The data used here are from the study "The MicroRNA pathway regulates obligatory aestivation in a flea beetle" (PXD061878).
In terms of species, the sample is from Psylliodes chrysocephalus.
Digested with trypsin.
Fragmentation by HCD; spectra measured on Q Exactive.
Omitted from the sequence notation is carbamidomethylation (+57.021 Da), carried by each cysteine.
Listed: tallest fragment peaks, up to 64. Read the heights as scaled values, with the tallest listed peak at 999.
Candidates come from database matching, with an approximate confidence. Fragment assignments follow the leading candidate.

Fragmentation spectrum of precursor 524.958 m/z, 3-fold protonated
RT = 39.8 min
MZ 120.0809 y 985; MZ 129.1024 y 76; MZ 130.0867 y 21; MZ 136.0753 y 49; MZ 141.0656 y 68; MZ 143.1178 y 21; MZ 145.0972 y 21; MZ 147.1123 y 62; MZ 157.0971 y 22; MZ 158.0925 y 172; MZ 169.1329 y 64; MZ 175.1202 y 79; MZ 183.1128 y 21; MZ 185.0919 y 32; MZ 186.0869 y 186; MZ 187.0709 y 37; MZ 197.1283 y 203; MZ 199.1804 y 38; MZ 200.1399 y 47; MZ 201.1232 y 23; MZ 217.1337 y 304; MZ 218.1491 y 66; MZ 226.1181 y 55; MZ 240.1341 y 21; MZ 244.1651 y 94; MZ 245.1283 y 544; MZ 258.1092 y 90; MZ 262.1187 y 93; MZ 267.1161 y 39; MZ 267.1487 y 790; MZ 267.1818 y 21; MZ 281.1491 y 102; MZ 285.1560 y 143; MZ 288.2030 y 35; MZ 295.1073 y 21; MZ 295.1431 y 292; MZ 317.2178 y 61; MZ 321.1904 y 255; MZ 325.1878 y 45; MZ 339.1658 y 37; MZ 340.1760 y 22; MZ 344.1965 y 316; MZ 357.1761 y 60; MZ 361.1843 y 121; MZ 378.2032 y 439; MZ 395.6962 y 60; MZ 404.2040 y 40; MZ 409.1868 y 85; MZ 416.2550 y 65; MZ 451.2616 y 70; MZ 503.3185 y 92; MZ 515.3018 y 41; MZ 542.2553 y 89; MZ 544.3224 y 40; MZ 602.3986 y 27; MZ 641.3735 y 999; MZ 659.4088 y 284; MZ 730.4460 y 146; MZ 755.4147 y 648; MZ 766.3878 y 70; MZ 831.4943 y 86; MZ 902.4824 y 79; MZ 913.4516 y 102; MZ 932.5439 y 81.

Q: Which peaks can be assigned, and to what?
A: [(147.1123, "y1 +K"), (218.1491, "y2 +A"), (317.2178, "y3 +V"), (503.3185, "y5 +SV"), (659.4088, "y7 +GV"), (730.4460, "y8 +A"), (831.4943, "y9 +T"), (416.2550, "y9++"), (932.5439, "y10 +T"), (186.0869, "b2 +NA"), (285.1560, "b3 +V"), (542.2553, "b6 +GEA"), (129.1024, "y1-H2O"), (130.0867, "y1-NH3"), (200.1399, "y2-H2O"), (201.1232, "y2-NH3"), (267.1487, "b3-H2O"), (158.0925, "a2"), (258.1092, "internal-GEA"), (357.1761, "internal-AVGE")]

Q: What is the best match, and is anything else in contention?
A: NAVGEAVTTAGVSVVAK (confidence 99%)
Probable second peptide in the scan: FFNPQQLR [z=2] - y1 175.1202, y2 288.2030, b2 295.1431, b3 409.1868, y4 544.3224, y5 641.3735, y6 755.4147, y7 902.4824